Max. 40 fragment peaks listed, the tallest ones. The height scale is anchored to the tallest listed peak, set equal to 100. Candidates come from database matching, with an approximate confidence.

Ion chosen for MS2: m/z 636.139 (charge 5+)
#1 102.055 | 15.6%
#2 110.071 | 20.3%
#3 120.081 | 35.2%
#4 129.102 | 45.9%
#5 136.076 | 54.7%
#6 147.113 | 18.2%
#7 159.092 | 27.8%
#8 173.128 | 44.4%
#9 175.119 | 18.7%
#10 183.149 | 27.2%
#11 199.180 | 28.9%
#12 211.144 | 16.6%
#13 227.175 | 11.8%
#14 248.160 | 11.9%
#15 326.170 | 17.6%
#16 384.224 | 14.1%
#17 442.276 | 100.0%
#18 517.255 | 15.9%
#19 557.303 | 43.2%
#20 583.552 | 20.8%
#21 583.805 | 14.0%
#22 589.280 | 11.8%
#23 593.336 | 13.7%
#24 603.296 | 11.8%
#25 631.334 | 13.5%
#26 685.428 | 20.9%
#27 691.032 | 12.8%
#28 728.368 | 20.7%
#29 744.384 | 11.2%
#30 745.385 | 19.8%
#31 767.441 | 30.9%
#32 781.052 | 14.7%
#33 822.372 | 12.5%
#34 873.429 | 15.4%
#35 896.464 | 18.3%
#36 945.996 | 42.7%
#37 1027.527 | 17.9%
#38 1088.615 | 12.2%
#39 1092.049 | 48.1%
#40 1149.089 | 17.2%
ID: ILQVEREGALHREEMVYELNPLDPLGR, probable
Share of listed intensity explained: 56%
Cleavages seen: 9 of 26
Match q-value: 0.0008
Peak identities: 102.055 = imm(E); 110.071 = imm(H); 136.076 = imm(Y); 175.119 = y1; 183.149 = PL-CO internal; 199.180 = a2; 211.144 = PL internal; 227.175 = b2; 326.170 = PLD internal; 384.224 = y7++; 442.276 = y4; 557.303 = y5; 728.368 = b18+++; 767.441 = y7; 896.464 = b15++; 945.996 = b16++; 1027.527 = b17++; 1092.049 = b18++

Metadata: Peptides were generated by digestion with trypsin. The instrument was Q Exactive HF-X.